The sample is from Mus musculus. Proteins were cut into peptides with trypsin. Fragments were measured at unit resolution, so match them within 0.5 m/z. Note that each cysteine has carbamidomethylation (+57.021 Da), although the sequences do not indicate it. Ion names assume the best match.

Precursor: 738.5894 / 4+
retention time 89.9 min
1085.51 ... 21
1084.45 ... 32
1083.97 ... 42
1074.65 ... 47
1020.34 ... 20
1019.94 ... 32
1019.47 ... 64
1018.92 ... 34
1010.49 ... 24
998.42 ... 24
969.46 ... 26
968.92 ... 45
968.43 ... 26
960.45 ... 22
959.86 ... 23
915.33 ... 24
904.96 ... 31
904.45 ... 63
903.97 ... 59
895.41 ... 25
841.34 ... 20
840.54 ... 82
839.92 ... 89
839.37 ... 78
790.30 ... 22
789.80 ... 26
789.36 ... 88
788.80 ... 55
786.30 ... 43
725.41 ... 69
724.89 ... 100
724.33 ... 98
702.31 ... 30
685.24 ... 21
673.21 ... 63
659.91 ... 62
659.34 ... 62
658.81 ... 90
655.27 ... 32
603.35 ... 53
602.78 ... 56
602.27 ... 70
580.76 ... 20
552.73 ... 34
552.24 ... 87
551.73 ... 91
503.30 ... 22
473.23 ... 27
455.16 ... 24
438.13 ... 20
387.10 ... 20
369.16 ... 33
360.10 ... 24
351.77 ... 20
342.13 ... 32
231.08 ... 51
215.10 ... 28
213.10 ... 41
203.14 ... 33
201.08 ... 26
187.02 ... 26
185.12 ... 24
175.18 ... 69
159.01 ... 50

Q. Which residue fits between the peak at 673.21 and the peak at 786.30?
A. The difference is 113.09, which corresponds to leucine or isoleucine (L/I), residue mass 113.08.

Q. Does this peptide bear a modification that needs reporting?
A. Modifications to report: none.

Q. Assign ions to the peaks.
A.
- 159.01: b2
- 175.18: y1
- 351.77: y5++
- 455.16: b5-H2O
- 473.23: b5
- 503.30: y8++
- 673.21: b7
- 685.24: y5-NH3
- 702.31: y5
- 786.30: b8
- 789.36: y13++
- 839.37: y14++
- 903.97: y15++
- 915.33: b9
- 968.92: y16++
- 998.42: b10-H2O
- 1018.92: y17++
- 1083.97: y18++

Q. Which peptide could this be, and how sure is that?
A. SAQGEAEIETEETEMLTPGMDNERKR
Confidence: 0.99
Alternatives: none close

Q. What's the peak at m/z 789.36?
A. The ion at m/z 789.36 is y13++, corresponding to the last 13 residues (EMLTPGMDNERKR), charge 2+.

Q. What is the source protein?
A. Complement factor I (Cfi, Q61129), residues 313 to 338.